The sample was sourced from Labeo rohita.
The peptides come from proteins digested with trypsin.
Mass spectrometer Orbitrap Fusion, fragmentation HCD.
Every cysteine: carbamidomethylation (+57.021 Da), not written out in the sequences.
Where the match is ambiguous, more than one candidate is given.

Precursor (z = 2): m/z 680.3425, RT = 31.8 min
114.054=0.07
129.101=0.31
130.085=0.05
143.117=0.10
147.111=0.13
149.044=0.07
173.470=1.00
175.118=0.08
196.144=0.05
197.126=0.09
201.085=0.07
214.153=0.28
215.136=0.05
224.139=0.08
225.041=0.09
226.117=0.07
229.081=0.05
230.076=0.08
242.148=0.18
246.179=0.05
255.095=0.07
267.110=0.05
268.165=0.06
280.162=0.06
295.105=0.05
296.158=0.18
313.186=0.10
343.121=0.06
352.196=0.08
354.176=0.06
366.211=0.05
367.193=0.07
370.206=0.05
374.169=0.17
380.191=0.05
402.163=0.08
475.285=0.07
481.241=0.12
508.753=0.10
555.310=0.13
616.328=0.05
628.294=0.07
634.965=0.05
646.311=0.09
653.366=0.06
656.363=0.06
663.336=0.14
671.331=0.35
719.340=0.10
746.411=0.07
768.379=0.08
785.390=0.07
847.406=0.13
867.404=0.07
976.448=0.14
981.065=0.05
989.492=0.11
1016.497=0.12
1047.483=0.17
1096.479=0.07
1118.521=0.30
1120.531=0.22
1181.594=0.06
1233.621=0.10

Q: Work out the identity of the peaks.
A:
y1 +K 147.111
y2 +V 246.179
y5 +SAA 475.285
y8 +QED 847.406
y9 +E 976.448
y10 +A 1047.483
y11 +A 1118.521
b2 +QL 242.148
b3 +A 313.186
y1-H2O 129.101
y1-NH3 130.085
b2-H2O 224.139
b3-NH3 296.158
b4-H2O 366.211
b4-NH3 367.193
b11-H2O 1096.479
a2 214.153
prec-H2O^2 671.331

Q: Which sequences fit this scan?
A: QLAAEQEDSAAVK, very strong, 99%